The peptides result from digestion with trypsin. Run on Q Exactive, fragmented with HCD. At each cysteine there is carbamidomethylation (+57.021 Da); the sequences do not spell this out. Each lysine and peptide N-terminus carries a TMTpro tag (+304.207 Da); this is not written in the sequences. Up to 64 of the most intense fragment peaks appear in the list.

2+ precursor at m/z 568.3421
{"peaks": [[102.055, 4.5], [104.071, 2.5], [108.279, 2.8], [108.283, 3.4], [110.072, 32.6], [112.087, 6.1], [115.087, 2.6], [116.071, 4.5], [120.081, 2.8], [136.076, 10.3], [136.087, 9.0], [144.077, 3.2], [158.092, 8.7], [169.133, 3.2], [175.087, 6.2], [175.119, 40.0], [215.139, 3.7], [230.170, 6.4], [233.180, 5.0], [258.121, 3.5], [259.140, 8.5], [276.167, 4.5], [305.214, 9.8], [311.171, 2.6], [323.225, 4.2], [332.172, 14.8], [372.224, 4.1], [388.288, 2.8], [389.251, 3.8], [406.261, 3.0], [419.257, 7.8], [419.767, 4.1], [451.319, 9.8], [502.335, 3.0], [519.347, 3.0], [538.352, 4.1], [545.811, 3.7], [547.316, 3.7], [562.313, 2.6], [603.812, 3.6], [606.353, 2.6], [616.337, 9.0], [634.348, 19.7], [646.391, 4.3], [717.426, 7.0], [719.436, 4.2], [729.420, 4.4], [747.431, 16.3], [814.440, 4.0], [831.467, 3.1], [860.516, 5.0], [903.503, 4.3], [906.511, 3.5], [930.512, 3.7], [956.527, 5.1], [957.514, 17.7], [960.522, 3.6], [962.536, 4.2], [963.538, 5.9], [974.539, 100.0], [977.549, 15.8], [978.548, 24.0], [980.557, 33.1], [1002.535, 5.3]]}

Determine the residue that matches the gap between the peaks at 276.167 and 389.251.
It works out to 113.084, which fits leucine or isoleucine (L/I) (residue mass 113.084).

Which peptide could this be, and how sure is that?
NAGSLLTR
Match probability: 99%

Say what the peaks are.
m/z 112.087: immonium R-17
m/z 158.092: y1-17
m/z 175.119: y1
m/z 259.140: y2-17
m/z 276.167: y2
m/z 305.214: whole tag
m/z 372.224: y3-17
m/z 389.251: y3
m/z 419.257: b1
m/z 502.335: y4
m/z 547.316: b3
m/z 606.353: a4
m/z 616.337: b4-18
m/z 634.348: b4
m/z 646.391: y6
m/z 717.426: y7
m/z 719.436: a5
m/z 729.420: b5-18
m/z 747.431: b5
m/z 860.516: b6

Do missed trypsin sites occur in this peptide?
Count: 0.

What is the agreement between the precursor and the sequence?
Theoretical m/z = 568.3414, thus error = +1.3 ppm.

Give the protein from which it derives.
V-type proton ATPase subunit C 1 (ATP6V1C1, P21283), residues 157 to 164.